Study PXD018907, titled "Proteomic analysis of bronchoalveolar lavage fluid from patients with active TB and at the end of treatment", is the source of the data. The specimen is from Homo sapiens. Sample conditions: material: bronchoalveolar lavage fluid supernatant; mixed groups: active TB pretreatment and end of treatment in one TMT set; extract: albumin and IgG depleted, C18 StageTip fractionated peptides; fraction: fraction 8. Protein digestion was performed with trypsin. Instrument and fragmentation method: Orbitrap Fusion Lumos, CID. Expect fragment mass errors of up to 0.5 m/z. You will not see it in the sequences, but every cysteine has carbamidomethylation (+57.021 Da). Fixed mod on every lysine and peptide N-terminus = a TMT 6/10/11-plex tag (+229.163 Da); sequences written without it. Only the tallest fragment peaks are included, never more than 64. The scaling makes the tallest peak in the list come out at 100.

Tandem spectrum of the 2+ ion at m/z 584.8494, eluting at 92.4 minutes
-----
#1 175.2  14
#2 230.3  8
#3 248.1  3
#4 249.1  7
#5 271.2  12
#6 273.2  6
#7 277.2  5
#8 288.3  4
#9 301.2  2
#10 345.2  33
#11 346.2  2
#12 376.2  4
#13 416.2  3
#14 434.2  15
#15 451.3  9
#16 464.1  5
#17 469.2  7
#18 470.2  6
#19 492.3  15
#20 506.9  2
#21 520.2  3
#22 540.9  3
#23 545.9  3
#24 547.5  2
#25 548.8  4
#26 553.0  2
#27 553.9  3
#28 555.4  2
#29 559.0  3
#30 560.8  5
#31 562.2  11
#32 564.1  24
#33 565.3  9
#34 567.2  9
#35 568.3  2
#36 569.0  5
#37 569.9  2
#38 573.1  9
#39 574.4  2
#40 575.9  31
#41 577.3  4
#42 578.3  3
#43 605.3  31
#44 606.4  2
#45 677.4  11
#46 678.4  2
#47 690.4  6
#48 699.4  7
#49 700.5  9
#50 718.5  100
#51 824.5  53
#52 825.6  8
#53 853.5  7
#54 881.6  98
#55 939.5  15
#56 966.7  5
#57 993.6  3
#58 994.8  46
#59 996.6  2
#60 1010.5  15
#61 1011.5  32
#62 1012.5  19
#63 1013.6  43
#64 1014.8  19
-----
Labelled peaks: [(175.2, "y1"), (288.3, "y2"), (451.3, "y3"), (677.4, "y5"), (824.5, "y6"), (345.2, "b1"), (492.3, "b2"), (605.3, "b3"), (718.5, "b4"), (881.6, "b5"), (994.8, "b6"), (271.2, "y2-17"), (434.2, "y3-17"), (700.5, "b4-18"), (853.5, "a5"), (966.7, "a6"), (575.9, "parent-18^2"), (606.4, "b3 13C"), (678.4, "y5 13C"), (825.6, "y6 13C")]
Peptide: DFLLYLR
Chance of being right: 99%
PTMs: only the fixed ones | Explained intensity: 60% | Bond coverage: 6 of 6 | Species: Homo sapiens | Observed mass: 1167.684 Da